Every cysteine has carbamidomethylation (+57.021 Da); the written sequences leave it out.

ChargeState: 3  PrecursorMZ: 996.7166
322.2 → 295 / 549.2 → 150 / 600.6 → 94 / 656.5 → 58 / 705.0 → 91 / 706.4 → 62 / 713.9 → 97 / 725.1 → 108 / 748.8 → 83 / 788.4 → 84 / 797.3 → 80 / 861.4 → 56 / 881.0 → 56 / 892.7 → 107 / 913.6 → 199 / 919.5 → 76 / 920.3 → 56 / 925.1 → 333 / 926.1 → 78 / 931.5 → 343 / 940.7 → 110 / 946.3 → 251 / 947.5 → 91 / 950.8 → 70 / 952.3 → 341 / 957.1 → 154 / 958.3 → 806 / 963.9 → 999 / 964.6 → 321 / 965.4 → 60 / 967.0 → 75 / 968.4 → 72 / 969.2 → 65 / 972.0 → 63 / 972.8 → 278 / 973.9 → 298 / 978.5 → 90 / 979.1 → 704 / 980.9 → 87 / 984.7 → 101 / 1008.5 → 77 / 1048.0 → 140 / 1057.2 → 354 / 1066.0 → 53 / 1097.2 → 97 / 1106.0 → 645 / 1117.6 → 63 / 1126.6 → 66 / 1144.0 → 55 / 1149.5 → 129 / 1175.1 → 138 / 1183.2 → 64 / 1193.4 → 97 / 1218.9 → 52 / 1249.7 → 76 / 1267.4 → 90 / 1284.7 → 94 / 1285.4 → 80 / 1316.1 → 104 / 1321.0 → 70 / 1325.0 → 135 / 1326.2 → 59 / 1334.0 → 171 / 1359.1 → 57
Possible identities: {"VDSSTNSSPS[+79.9663]PQQS[+79.9663]ESLS[+79.9663]PAHTSDFR": "65%", "VDSSTNSSPS[+79.9663]PQQS[+79.9663]ESLSPAHTS[+79.9663]DFR": "15%", "VDSSTNSSPS[+79.9663]PQQS[+79.9663]ESLSPAHT[+79.9663]SDFR": "10%"}
The peaks do not settle the modification site.
Source protein: B-cell CLL/lymphoma 7 protein family member B (Bcl7b, Q921K9)
Position in protein: 105-130
Organism: Mus musculus
Peak assignments for the first candidate:
y_2: 322.2
y_9++: 549.2
y_12++: 713.9
y_16++: 973.9
y_18++: 1106.0
y_19++: 1149.5
b_17++: 946.3
b_24++: 1334.0
y_11-H3PO4++: 600.6
y_13-H2O++: 788.4
y_17-H3PO4++: 1008.5
y_20-H3PO4++: 1144.0
b_16-H2O++: 881.0
b_18-H3PO4++: 980.9
b_24-H3PO4++: 1285.4
b_24-H2O++: 1325.0
y_13++ or b_15-H3PO4++: 797.3
y_16-H3PO4++ or y_15++: 925.1
y_18-H3PO4++ or y_17++: 1057.2
y_9 or y_18-H2O++: 1097.2
y_20++ or y_10-NH3: 1193.4
b_12 or b_23-H2O++: 1267.4

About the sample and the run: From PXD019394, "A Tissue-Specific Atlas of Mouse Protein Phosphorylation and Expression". The sample material stems from Mus musculus. Experimental condition: run type: fraction series; material: testis; extract: phosphopeptides, SCX-IMAC enrichment; fraction: 2. The protease here was trypsin. The instrument was LTQ Orbitrap, and the fragmentation method was CID. Fragments were measured at unit resolution, so match them within 0.5 m/z.